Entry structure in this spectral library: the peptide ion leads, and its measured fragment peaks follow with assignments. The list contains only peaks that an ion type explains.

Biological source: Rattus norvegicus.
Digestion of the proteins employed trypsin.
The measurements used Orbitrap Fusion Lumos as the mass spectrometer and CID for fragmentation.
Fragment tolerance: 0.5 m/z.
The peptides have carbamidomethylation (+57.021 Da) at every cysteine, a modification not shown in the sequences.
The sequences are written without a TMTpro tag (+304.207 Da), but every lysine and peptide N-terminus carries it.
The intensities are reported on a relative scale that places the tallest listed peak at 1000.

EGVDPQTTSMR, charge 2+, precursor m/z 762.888
434.34 = 51 [b1]
491.30 = 17 [b2]
562.36 = 13 [a3]
590.40 = 30 [b3]
705.44 = 816 [b4]
754.11 = 41 [precursor-18^2]
820.45 = 1000 [y7]
821.41 = 229 [y7 13C]
930.49 = 12 [b6]
935.46 = 20 [y8]
1091.53 = 51 [y10]
1092.54 = 17 [y10 13C]
Assignment confidence: almost certain, 99%

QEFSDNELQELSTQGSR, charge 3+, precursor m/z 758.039
319.27 = 285 [y3]
447.24 = 237 [y4]
548.32 = 393 [y5]
549.33 = 73 [y5 13C]
560.11 = 74 [y10^2]
562.34 = 119 [b2]
577.82 = 496 [b7^2]
617.25 = 82 [y6-18]
634.48 = 254 [b8^2]
635.29 = 828 [y6]
636.33 = 156 [y6 13C]
698.50 = 153 [b9^2]
709.43 = 198 [b3]
710.60 = 61 [b3 13C]
748.51 = 360 [y7]
763.10 = 886 [b10^2]
796.40 = 91 [b4]
819.65 = 1000 [b11^2]
854.02 = 180 [b12-18^2]
863.20 = 560 [b12^2]
877.51 = 265 [y8]
878.50 = 101 [y8 13C]
904.63 = 357 [b13-18^2]
911.46 = 111 [b5]
968.71 = 77 [b14-18^2]
977.74 = 161 [b14^2]
1005.75 = 403 [b15^2 or y9]
1025.46 = 63 [b6]
1049.67 = 208 [b16^2]
1154.56 = 254 [b7]
1155.58 = 69 [b7 13C]
1267.65 = 265 [b8]
1268.66 = 69 [b8 13C]
Assignment confidence: almost certain, 99%